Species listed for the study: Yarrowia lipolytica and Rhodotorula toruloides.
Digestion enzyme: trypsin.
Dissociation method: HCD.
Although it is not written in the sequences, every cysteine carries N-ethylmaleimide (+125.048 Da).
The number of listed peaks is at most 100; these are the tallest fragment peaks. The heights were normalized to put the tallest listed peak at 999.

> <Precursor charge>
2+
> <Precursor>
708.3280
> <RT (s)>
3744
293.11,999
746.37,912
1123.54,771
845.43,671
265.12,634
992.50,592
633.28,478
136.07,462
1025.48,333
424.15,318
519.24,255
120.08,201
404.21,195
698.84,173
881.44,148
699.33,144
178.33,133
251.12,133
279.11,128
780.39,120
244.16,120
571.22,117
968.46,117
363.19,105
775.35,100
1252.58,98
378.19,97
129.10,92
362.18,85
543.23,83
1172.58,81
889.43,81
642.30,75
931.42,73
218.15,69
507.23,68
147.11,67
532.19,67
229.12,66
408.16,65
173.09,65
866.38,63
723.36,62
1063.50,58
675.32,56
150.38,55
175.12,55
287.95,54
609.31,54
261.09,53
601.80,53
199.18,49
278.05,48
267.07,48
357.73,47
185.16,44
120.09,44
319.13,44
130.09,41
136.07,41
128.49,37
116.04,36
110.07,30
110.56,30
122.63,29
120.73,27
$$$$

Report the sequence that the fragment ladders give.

With a charge of 2+, the precursor at m/z 708.3280 amounts to 1414.641 Da as a neutral molecule.

The y-ion series, read from the C-terminus, with a start of 19.018 (water plus a proton):
y1 147.11: +128.09 = K
y2 218.15: +71.04 = A
y ion 404.21: +186.06 = a gap that fits W, or A + D, or E + G (order open)
y ion 519.24: +115.03 = D
y ion 633.28: +114.04 = N
y ion 746.37: +113.09 = L/I
y ion 845.43: +99.06 = V
y ion 992.50: +147.07 = F
y ion 1123.54: +131.04 = M
y ion 1252.58: +129.04 = E
From the end of the y ladder to the whole peptide (MH+): 163.07 = Y

Series: b; read from: N-terminus; start: a proton (1.007):
b2 293.11: +292.10 = a gap that fits E + Y (order open)
b3 424.15: +131.04 = M
b4 571.22: +147.07 = F

These singly charged ions give only part of the sequence: YEMFVLND{186.06}AK. I and L are not distinguished.

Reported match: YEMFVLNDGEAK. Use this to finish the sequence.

GE weighs 186.064, for the gap of 186.06.
Peptide mass: 1414.644 Da (calculated).

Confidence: 0.99
Fragment annotation: b2 = 293.11; y7 = 746.37; y10 = 1123.54; y8 = 845.43; a2 = 265.12; y9 = 992.50; y6 = 633.28; Y immonium = 136.07; b3 = 424.15; y5 = 519.24; F immonium = 120.08; y4 = 404.21; prec-H2O++ = 699.33; int(MF-CO) = 251.12; int(MF) = 279.11; b4 = 571.22; y11 = 1252.58; int(MFV) = 378.19; y1-H2O = 129.10; a4 = 543.23; y2 = 218.15; y1 = 147.11; int(EMF) = 408.16; int(EM) = 261.09; y1-NH3 = 130.09